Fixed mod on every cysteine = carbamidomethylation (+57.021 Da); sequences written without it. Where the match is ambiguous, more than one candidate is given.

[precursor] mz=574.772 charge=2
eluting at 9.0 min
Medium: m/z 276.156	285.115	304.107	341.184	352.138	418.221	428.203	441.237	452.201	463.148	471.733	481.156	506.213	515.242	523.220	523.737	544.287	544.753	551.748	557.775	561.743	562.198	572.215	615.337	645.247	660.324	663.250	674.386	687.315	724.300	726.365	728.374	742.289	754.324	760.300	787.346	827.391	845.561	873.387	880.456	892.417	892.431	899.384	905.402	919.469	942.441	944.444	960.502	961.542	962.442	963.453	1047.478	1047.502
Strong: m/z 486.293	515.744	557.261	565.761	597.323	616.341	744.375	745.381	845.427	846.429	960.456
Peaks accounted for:
276.16: y_2 +EK
486.29: y_4 +PI
615.34: y_5 +E
744.38: y_6 +E
845.43: y_7 +T
960.46: y_8 +D
1047.48: y_9 +S
663.25: b_6
760.30: b_7 +P
873.39: b_8 +I
597.32: y_5-H2O
726.37: y_6-H2O
942.44: y_8-H2O
515.24: y_9-H2O++
742.29: b_7-H2O
565.76: parent-H2O++
Candidates, best first:
1. TSDTEEPIEK [99%]
PTMs: none | Theoretical neutral mass: 1147.5245 Da | Share of listed intensity explained: 42% | Cleavages seen: 8 of 9 | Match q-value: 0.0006 | Protein: Fer-1-like protein 6 (FER1L6, Q2WGJ9) | Organism: Homo sapiens | Observed mass: 1147.529 Da | Order not fixed by the main ion series: E9-K10

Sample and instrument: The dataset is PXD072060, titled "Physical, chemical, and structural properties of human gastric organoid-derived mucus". Organisms in this study: Homo sapiens and Sus scrofa domesticus. Proteins were proteolysed with trypsin. The mass spectrometer was Bruker Daltonics timsTOF series.